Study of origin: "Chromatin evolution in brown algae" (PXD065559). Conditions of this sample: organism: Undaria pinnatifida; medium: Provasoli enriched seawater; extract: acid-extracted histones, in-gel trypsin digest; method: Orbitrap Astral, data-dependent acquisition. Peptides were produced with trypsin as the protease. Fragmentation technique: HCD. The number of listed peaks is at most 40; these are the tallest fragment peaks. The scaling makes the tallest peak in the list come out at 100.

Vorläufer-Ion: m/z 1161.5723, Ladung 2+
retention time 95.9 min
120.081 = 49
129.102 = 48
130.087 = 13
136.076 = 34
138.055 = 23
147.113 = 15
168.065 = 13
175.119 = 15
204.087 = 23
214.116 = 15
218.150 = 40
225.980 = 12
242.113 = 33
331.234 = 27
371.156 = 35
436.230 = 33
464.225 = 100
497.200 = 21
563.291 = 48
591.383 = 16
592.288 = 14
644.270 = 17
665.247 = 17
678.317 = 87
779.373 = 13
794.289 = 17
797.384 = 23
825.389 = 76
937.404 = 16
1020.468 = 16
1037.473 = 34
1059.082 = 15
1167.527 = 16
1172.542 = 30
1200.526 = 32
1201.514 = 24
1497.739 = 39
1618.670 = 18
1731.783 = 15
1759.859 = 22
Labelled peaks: 147.113 y1; 218.150 y2; 331.234 y3; 591.383 y5; 1497.739 y13; 1759.859 y15; 464.225 b4; 563.291 b5; 678.317 b6; 825.389 b7; 1037.473 b9; 1200.526 b10; 1618.670 b14; 1731.783 b15; 129.102 y1-18; 130.087 y1-17; 436.230 a4; 1172.542 a10; 120.081 imm F; 136.076 imm Y
Best hit: [Formyl]-IANHVDFPDYSSDELFIIAK (0.70) or something else (0.30)
Observed mass: 2321.130 Da